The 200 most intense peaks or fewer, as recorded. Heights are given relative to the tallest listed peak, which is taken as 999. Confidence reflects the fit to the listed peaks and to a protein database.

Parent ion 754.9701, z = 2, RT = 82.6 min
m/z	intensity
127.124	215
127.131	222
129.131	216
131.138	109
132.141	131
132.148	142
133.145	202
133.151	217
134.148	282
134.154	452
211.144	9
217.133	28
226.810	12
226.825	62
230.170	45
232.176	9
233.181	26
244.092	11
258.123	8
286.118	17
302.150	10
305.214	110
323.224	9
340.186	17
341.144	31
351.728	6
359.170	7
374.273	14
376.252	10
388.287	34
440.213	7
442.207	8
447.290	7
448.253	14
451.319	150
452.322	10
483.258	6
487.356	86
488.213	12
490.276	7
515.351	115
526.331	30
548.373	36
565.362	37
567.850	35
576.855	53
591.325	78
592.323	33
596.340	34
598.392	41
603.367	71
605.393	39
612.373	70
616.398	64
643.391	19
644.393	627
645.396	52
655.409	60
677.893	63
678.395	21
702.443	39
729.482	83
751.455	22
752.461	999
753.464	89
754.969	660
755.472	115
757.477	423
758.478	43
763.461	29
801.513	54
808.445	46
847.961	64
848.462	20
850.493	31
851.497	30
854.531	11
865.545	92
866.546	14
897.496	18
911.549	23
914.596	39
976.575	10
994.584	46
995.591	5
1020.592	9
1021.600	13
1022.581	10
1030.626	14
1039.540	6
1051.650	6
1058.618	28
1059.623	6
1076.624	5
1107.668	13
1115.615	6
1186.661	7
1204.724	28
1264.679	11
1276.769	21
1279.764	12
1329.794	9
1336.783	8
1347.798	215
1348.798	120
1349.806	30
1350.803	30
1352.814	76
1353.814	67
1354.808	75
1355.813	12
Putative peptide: (tmtpro)-PIEIPGFK(tmtpro)
Match confidence: very high
PTMs: a TMTpro tag on the N-terminus and a TMTpro tag on K8
Formula: C60[13C]14H119N11[15N]4O17
Calculated mass: 1507.9259 Da
Precursor mass error: -0.2 ppm
Cleavages seen: 7 of 7
Protein match: Dihydrolipoyl dehydrogenase (pdhD, Q6MPR7)
Residues: 147-154
Taxon: Bdellovibrio bacteriovorus
Peaks accounted for: 127.12 (tag reporter), 127.13 (tag reporter), 129.13 (tag reporter), 131.14 (tag reporter), 132.14 (tag reporter), 132.15 (tag reporter), 133.15 (tag reporter), 133.15 (tag reporter), 134.15 (tag reporter), 134.15 (tag reporter), 211.14 (int IP), 302.15 (int PGF), 305.21 (cleaved tag), 340.19 (int EIP), 374.27 (a1+), 451.32 (y1+), 452.32 (y1+ isotope), 487.36 (a2+), 515.35 (b2+), 598.39 (y2+), 616.40 (a3+), 644.39 (b3+), 645.40 (b3+ isotope), 655.41 (y3+), 729.48 (a4+), 752.46 (y4+), 753.46 (y4+ isotope), 754.97 (p++), 755.47 (p++ isotope), 757.48 (b4+), 758.48 (b4+ isotope), 854.53 (b5+), 865.55 (y5+), 866.55 (y5+ isotope), 911.55 (b6+), 976.58 (y6-H2O+), 994.58 (y6+), 995.59 (y6+ isotope), 1030.63 (a7+), 1058.62 (b7+), 1059.62 (b7+ isotope), 1107.67 (y7+)

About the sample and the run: The digest was prepared with trypsin. The instrument used was Orbitrap Fusion Lumos.